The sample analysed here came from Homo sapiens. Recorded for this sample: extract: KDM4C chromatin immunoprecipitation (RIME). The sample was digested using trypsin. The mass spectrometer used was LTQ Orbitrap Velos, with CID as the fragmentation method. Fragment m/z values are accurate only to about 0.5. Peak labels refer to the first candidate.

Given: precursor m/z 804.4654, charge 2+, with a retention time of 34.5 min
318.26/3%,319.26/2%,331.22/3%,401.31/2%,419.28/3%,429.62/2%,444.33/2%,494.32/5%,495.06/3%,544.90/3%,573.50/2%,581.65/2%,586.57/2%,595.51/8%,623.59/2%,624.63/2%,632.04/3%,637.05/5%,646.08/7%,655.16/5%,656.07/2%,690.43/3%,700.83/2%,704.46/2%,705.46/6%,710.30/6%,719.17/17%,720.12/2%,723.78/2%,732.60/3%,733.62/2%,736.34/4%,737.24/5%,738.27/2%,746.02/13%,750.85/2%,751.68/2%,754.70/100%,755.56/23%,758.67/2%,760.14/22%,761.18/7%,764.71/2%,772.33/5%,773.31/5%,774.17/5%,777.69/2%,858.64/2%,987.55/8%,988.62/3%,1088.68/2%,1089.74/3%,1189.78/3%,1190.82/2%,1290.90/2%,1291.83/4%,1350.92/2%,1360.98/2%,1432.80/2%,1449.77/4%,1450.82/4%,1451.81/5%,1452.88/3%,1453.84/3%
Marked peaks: y3 (318.26) | b1 (331.22) | y4-H2O (401.31) | y4 (419.28) | b10++ (746.02) | b5 (987.55) | b5 M+1 (988.62) | b6 (1088.68) | b7 (1189.78) | b7 M+1 (1190.82) | b8 (1290.90)
Candidate: (+229.16)-TLK(+229.16)GETTTEAV (confidence 0.99)
PTMs: a TMT 6/10/11-plex tag on the N-terminus and a TMT 6/10/11-plex tag on K3 | Formula: C64[13C]8H124N14[15N]2O24 | Theoretical neutral mass: 1606.9183 Da | Precursor error: -1.3 ppm | Bond coverage: 6 of 10 | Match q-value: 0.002 | Protein match: Immunoglobulin G-binding protein G (spg, P06654) | Neutral mass: 1606.916 Da